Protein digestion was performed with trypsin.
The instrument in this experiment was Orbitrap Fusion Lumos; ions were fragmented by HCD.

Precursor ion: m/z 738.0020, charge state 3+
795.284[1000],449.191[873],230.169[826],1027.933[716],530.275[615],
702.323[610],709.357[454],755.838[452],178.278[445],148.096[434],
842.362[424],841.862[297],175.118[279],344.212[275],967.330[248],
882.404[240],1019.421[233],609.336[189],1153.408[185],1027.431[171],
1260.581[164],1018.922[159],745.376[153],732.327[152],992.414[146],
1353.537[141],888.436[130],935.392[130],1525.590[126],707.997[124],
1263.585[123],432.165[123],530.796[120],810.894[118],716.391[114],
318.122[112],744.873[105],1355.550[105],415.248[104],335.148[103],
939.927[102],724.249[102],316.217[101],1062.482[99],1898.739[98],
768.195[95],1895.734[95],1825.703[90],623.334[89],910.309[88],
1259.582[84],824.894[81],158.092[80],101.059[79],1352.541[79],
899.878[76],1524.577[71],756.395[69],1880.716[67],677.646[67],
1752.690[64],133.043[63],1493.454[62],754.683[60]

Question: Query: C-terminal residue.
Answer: R, that is, arginine.

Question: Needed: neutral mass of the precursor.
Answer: First m/z − 1.00728, then × 3: 2210.984 Da.

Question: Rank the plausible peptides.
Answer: (+229.16)-NADGDK(+229.16)WGDAC(+57.02)DNC(+57.02)R
Match confidence: high

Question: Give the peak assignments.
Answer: Imm-C(cam) (133.04) | y1-NH3 (158.09) | y1 (175.12) | intact tag (230.17) | a1 (316.22) | y2-NH3 (318.12) | y2 (335.15) | b1 (344.21) | b2 (415.25) | y3-NH3 (432.17) | y3 (449.19) | b3 (530.28) | b7++ (623.33) | b5 (702.32) | b9++ (709.36) | internal GDK(+229.16)W (716.39) | y5 (724.25) | p-NH3+++ (732.33) | b10++ (744.87) | b10++ iso1 (745.38) | y10++ (755.84) | y6 (795.28) | b11++ (824.89) | y12++ (841.86) | y12++ iso1 (842.36) | b12++ (882.40) | y7 (910.31) | y8 (967.33) | y9 (1153.41)

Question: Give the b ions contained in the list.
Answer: b1, b2, b3, b5, b7, b9, b10, b11 and b12.

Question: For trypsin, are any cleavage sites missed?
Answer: 1, located after K6.

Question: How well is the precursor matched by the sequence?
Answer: Theory gives m/z 738.0019; the error is then +0.1 ppm.